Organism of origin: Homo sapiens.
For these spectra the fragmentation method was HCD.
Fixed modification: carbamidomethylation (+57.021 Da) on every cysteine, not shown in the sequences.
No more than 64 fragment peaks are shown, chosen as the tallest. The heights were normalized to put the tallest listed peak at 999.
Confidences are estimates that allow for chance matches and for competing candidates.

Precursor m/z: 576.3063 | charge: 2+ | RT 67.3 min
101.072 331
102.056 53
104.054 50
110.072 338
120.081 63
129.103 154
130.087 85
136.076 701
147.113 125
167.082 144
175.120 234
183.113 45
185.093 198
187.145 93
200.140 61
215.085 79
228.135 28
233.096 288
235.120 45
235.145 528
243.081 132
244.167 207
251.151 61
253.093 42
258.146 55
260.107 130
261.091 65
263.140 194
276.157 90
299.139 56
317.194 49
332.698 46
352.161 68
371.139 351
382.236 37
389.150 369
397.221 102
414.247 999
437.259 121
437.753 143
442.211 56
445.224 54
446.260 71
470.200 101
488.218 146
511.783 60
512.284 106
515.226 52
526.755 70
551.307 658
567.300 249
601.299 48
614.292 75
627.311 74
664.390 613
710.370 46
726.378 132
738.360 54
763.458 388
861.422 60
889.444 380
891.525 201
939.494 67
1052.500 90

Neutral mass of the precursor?
Taking the proton mass 1.00728 off the m/z and then multiplying by 2 gives 1150.598 Da.

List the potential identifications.
Q[+0.9840]MQVLHPAAR 0.99

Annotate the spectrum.
ion	m/z
y1	175.120
y3	317.194
y4	414.247
y5	551.307
y5++	276.157
y6	664.390
y6++	332.698
y7	763.458
y7++	382.236
y8	891.525
y8++	446.260
y9++	511.783
b2	261.091
b3	389.150
b4	488.218
b5	601.299
b6	738.360
y4-NH3	397.221
y8-NH3++	437.753
b2-H2O	243.081
b3-H2O	371.139
a1	102.056
a2	233.096
a6	710.370
p-H2O++	567.300
internal-QV-CO	200.140
internal-QV	228.135
internal-HP	235.120
internal-LH	251.151
internal-MQ	260.107
imm(Q)	101.072
imm(M)	104.054
imm(H)	110.072